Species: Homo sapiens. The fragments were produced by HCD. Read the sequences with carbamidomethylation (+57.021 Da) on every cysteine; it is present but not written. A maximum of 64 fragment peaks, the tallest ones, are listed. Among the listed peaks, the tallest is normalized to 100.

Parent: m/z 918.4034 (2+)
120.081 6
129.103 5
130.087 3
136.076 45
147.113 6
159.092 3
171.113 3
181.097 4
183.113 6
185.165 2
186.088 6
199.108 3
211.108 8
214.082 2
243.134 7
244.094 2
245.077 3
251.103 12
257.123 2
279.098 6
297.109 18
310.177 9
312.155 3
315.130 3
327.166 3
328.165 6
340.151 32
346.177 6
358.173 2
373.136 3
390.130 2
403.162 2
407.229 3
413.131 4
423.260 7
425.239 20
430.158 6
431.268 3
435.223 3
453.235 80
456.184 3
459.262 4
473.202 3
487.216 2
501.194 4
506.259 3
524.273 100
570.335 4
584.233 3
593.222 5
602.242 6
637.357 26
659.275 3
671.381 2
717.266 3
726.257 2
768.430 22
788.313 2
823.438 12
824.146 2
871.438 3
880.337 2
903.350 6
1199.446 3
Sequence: [Gln->pyro-Glu]-QVELALWDTAGQEDYD
Match probability: 0.99
Modifications: cyclisation to pyroglutamate on the N-terminus; Chemical formula: C81H114N18O31; Calculated monoisotopic mass: 1834.7897 Da; Intensity explained: 71%; Bond coverage: 8 of 15; Precursor neutral mass: 1834.792 Da; Residues the ladder does not order: Q1-V2, D8-A10, G11-D14, Y15-D16
Annotation:
136.076 immonium Y
159.092 immonium W
183.113 a2
186.088 GQ internal
211.108 b2
243.134 EL internal
245.077 ED internal
257.123 AGQ internal
279.098 y2-H2O
297.109 y2
312.155 a3
315.130 GQE internal
340.151 b3
358.173 TAGQ internal
373.136 QED internal
403.162 WDT internal
425.239 a4
430.158 GQED internal
435.223 b4-H2O
453.235 b4
506.259 b5-H2O
524.273 b5
637.357 b6
726.257 y6
823.438 b7
880.337 y8-H2O
1199.446 y10